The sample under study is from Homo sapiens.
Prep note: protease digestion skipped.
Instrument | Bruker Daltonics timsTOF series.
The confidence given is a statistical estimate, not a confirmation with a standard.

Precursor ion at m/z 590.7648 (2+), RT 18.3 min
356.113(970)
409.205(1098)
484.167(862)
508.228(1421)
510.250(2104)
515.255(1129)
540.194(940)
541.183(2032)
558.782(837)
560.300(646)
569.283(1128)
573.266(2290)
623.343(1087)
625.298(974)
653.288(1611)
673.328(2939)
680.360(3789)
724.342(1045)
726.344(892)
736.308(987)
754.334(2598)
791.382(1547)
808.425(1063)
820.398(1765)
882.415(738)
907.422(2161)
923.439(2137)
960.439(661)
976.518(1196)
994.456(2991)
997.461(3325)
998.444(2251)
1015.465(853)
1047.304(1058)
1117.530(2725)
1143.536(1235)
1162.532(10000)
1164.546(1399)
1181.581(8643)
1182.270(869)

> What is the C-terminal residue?
Phenylalanine [F].

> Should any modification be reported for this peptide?
No, none.

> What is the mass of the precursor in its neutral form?
1179.515 Da [(m/z − 1.00728) × 2].

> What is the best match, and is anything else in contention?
{"QEDQGLTKDF": 0.90}

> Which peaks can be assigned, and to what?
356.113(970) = b3-NH3+
409.205(1098) = y3+
484.167(862) = b4-NH3+
508.228(1421) = b9++
510.250(2104) = y4+
515.255(1129) = ?
540.194(940) = b5-H2O+
541.183(2032) = b5-NH3+
558.782(837) = ?
560.300(646) = ?
569.283(1128) = ?
573.266(2290) = ?
623.343(1087) = y5+
625.298(974) = ?
653.288(1611) = b6-H2O+
673.328(2939) = ?
680.360(3789) = y6+
724.342(1045) = ?
726.344(892) = ?
736.308(987) = ?
754.334(2598) = b7-H2O+
791.382(1547) = y7-NH3+
808.425(1063) = y7+
820.398(1765) = ?
882.415(738) = b8-H2O+
907.422(2161) = ?
923.439(2137) = y8+
960.439(661) = ?
976.518(1196) = ?
994.456(2991) = ?
997.461(3325) = b9-H2O+
998.444(2251) = b9-NH3+
1015.465(853) = b9+
1047.304(1058) = ?
1117.530(2725) = ?
1143.536(1235) = ?
1162.532(10000) = ?
1164.546(1399) = ?
1181.581(8643) = ?
1182.270(869) = ?
Probable second peptide in the scan: GESSFTYRAY, 2+, precursor 590.76. Ions: y5+ 673.328, y6+ 820.398, y7+ 907.422, y8+ 994.456